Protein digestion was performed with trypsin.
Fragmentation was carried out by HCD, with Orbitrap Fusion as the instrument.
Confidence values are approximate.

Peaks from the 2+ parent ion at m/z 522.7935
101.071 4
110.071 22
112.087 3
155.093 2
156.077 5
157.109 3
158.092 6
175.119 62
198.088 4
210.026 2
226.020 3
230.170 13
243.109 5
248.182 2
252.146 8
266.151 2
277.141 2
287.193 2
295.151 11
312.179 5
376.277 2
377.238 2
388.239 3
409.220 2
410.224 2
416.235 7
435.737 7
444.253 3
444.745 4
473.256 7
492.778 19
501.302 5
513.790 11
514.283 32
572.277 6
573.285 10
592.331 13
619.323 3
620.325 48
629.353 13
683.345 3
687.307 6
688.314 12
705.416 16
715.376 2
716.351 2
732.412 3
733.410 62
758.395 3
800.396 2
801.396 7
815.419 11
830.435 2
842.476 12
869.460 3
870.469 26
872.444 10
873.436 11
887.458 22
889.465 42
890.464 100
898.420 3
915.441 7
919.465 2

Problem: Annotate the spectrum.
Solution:
| m/z | ion |
|---|---|
| 175.119 | y1 +R |
| 312.179 | y2 +H |
| 629.353 | y5 +GFI |
| 758.395 | y6 +E |
| 287.193 | b1 +[TMT6plex]-G |
| 416.235 | b2 +E |
| 473.256 | b3 +G |
| 620.325 | b4 +F |
| 733.410 | b5 +I |
| 870.469 | b6 +H |
| 435.737 | b6²⁺ |
| 157.109 | y1-H2O |
| 158.092 | y1-NH3 |
| 295.151 | y2-NH3 |
| 388.239 | a2 |
| 592.331 | a4 |
| 705.416 | a5 |
| 842.476 | a6 |
| 513.790 | precursor-H2O²⁺ |
| 514.283 | precursor-NH3²⁺ |
| 110.071 | immonium H |
| 112.087 | immonium R-NH3 |
| 230.170 | whole tag |

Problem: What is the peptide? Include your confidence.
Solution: [TMT6plex]-GEGFIHR
Confidence in the match: 0.95

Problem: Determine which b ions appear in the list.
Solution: b1, b2, b3, b4, b5 and b6.

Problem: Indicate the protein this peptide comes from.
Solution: Flagellar associated protein (CHLRE_14g614850v5, A0A2K3CXH6), residues 641 to 647.

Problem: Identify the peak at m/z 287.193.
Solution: The peak at m/z 287.193 is assigned to b1, which represents the first residue (G), charge 1+.